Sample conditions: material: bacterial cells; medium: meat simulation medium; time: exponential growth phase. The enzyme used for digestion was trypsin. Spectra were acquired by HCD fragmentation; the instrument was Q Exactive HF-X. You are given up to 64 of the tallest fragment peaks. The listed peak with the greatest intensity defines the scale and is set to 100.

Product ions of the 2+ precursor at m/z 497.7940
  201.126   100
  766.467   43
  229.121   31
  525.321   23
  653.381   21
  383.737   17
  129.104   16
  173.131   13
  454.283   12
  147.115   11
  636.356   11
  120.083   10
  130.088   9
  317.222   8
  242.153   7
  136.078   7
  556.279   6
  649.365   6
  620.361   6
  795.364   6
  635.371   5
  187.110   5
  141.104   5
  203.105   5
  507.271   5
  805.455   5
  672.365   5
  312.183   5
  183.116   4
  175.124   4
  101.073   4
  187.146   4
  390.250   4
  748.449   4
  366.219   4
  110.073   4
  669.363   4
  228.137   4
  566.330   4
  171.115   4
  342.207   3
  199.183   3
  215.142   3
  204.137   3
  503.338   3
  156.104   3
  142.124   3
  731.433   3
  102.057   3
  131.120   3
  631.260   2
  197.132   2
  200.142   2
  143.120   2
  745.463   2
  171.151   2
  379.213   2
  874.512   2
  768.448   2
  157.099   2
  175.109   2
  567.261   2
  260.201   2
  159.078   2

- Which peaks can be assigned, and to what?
  imm. Q (101.07), imm. H (110.07), y1-H2O (129.10), y1-NH3 (130.09), internal GL-CO (143.12), y1 (147.12), internal GL (171.12), a2 (201.13), b2 (229.12), internal LQ (242.15), y2 (260.20), y3 (317.22), b3 (342.21), internal AHGL (379.21), y7^2 (383.74), y4 (454.28), y5 (525.32), y6-NH3 (636.36), y6 (653.38), y7 (766.47)

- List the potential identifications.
  DILQAHGLK
Posterior probability: 99%
Further peaks fit a co-eluting peptide: LTEDGTEELISKR (3+), giving b2 (215.14), y3 (390.25), y4 (503.34), y6 (745.46), y7 (874.51)